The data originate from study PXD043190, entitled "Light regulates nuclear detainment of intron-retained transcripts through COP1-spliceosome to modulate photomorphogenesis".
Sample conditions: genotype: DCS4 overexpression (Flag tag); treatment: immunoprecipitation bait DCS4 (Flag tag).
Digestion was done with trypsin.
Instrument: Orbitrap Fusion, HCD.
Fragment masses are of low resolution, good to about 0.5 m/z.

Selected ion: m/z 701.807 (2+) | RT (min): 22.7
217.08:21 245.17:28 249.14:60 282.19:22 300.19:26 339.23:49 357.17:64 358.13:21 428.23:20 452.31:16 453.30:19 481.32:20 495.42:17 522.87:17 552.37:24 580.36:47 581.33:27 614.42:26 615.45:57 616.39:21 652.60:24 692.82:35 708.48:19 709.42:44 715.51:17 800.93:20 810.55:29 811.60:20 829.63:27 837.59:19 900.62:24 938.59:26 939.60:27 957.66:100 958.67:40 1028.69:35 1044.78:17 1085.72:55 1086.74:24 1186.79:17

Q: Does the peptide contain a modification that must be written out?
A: Modifications to report: none.

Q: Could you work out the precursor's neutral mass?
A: From (m/z − 1.00728) × 2 we get 1401.599 Da.

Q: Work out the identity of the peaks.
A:
249.14 y(2)
614.42 y(5)
715.51 y(6)
829.63 y(7)
900.62 y(8)
957.66 y(9)
1028.69 y(10)
1085.72 y(11)
1186.79 y(12)
939.60 y(9)-18
300.19 b(3)-18
428.23 b(5)-18
692.82 parent-18^2
958.67 y(9)+i
1086.74 y(11)+i

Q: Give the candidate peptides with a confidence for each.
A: ESTGAGANTHVETE - 99%